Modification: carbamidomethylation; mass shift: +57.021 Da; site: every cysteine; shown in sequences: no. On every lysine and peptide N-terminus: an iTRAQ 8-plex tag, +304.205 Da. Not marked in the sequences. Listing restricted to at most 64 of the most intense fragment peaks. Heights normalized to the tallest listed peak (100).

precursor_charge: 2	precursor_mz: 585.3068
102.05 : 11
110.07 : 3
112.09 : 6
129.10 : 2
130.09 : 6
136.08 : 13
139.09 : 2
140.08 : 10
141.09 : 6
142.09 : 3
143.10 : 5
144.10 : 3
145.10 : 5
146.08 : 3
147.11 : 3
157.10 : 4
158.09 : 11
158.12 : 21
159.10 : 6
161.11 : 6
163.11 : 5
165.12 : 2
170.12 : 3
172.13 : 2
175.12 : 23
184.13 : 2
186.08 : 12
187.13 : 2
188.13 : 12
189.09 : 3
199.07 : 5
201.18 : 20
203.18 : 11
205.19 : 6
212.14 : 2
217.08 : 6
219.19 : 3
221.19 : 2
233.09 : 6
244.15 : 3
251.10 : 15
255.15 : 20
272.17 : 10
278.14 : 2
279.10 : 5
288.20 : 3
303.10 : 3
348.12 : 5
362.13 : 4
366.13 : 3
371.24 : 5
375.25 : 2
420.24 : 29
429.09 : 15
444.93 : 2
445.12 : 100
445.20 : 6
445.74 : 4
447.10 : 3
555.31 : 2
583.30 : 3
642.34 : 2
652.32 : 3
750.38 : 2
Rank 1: DYSEVPR
Confidence in the match: very high, 99%
Chemical formula: C44[13C]7H80N13[15N]O17; Precursor mass error: -3.5 ppm; Explained intensity: 28%; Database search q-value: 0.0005; Protein: MARVEL domain containing 2 (Marveld2, A0ABK0LD49); Protein positions: 14-20; Precursor neutral mass: 1168.599 Da; Order not fixed by the main ion series: S3-E4
Fragment annotation: 420.24 = b1; 175.12 = y1; 255.15 = y2-NH3; 136.08 = imm. Y; 102.05 = imm. E; 158.09 = y1-NH3; 272.17 = y2; 112.09 = imm. R-NH3; 371.24 = y3; 652.32 = b3-H2O; 583.30 = b2; 555.31 = a2; 642.34 = a3; 750.38 = y6

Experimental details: Sample: Rattus rattus. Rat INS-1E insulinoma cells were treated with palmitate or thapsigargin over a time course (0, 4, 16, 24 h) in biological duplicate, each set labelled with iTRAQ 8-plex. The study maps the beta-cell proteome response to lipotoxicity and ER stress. Conditions of this sample: material: INS-1E insulinoma cells; strain: INS-1E. The proteins had been digested by trypsin. Tandem mass spectra were obtained on LTQ Orbitrap Velos by means of HCD fragmentation.